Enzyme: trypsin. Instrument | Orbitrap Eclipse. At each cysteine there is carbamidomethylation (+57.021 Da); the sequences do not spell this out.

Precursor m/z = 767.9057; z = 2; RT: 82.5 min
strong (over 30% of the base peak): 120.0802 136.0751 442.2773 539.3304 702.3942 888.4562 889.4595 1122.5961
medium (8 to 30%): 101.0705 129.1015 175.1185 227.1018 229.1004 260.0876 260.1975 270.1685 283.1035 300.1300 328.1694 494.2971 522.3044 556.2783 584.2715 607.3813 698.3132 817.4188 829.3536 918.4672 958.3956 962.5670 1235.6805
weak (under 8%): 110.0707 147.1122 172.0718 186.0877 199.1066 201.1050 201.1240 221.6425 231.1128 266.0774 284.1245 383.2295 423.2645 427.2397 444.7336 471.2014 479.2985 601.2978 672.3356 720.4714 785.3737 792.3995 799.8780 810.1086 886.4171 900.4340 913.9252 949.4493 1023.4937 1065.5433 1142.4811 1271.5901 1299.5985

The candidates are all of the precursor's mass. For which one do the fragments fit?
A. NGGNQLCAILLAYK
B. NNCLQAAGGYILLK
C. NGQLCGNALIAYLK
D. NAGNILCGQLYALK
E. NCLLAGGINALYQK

Choice C (NGQLCGNALIAYLK). Matched b and y fragment ions: 7 for A, 3 for B, 11 for C, 5 for D and 1 for E.

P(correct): 0.99
Fragment assignments: 147.1122 y1, 260.1975 y2, 423.2645 y3, 494.2971 y4, 607.3813 y5, 720.4714 y6, 962.5670 y9, 1122.5961 y10, 1235.6805 y11, 172.0718 b2, 300.1300 b3, 129.1015 y1-H2O, 283.1035 b3-NH3, 101.0705 Q immonium, 136.0751 Y immonium